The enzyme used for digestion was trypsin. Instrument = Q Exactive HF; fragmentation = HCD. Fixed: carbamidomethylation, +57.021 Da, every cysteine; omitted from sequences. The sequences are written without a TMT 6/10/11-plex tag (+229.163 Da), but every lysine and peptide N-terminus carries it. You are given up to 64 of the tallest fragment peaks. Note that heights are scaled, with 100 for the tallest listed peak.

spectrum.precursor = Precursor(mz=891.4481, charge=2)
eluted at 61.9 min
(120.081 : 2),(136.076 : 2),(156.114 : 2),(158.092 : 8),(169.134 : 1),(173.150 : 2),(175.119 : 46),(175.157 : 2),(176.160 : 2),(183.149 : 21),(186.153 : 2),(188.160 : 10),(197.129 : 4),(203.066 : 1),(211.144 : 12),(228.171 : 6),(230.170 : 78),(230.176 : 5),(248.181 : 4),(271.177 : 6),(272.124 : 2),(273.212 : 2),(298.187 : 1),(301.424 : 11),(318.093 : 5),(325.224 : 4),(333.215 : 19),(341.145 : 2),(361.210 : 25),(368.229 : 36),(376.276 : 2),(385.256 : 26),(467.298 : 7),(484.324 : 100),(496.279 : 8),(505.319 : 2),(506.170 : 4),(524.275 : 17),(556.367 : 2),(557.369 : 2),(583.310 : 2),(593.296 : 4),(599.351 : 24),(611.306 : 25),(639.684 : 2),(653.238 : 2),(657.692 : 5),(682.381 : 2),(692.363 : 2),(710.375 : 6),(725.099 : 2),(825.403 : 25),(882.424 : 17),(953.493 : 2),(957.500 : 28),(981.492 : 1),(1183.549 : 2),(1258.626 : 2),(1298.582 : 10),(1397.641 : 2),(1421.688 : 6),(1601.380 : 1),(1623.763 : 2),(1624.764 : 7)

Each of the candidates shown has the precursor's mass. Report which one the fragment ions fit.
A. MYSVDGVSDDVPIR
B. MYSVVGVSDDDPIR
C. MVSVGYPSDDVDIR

MYSVDGVSDDVPIR, listed as A.

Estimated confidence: fairly high
Peak assignments: 175.119: y1, 385.256: y3, 484.324: y4, 599.351: y5, 957.500: y9, 1258.626: y12, 1421.688: y13, 361.210: b1, 524.275: b2, 611.306: b3, 710.375: b4, 825.403: b5, 882.424: b6, 981.492: b7, 1183.549: b9, 1298.582: b10, 1397.641: b11, 158.092: y1-NH3, 271.177: y2-NH3, 368.229: y3-NH3, 467.298: y4-NH3, 593.296: b3-H2O, 692.363: b4-H2O, 333.215: a1, 496.279: a2, 583.310: a3, 682.381: a4, 953.493: a7, 169.134: internal-VP-CO, 183.149: internal-PI-CO, 197.129: internal-VP, 203.066: internal-SD, 211.144: internal-PI, 272.124: internal-VDG, 318.093: internal-SDD, 136.076: imm(Y), 230.170: intact tag